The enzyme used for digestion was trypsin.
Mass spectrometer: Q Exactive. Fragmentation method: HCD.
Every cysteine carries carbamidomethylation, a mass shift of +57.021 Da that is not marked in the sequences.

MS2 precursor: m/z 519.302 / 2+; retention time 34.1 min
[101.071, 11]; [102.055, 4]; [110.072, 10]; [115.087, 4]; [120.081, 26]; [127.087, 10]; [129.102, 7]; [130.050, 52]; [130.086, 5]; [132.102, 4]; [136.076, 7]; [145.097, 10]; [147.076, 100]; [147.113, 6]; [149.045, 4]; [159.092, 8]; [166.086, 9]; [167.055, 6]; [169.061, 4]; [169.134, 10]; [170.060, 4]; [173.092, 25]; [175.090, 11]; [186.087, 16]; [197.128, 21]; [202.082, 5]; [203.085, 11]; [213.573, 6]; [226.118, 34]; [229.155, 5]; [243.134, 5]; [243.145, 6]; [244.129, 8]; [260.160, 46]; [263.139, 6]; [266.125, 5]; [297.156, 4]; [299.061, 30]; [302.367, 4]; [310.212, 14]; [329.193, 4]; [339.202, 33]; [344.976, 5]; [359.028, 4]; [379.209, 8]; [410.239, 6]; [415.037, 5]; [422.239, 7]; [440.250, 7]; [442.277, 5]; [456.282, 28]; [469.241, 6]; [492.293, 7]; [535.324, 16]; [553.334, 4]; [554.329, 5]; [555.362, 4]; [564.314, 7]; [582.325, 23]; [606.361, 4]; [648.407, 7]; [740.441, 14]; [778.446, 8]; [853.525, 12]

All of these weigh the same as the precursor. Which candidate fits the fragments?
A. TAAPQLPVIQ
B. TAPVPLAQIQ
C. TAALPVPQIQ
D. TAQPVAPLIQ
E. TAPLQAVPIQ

A (TAAPQLPVIQ). How many b and y ions match? 8 for A, 4 for B, 6 for C, 4 for D and 6 for E.

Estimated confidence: 0.99
Fragment annotation: {"y1": 147.076, "y2": 260.160, "y4": 456.282, "b2": 173.092, "b3": 244.129, "b5": 469.241, "b6": 582.325, "b8": 778.446, "y1-NH3": 130.050, "y2-NH3": 243.134, "b3-H2O": 226.118, "b6-H2O": 564.314, "a2": 145.097, "a6": 554.329, "internal PV-CO": 169.134, "internal PV": 197.128, "internal APQ": 297.156, "internal LPV": 310.212, "internal PQL": 339.202, "internal APQL": 410.239, "internal PQLPV": 535.324, "internal PQLPVI": 648.407, "imm. Q": 101.071}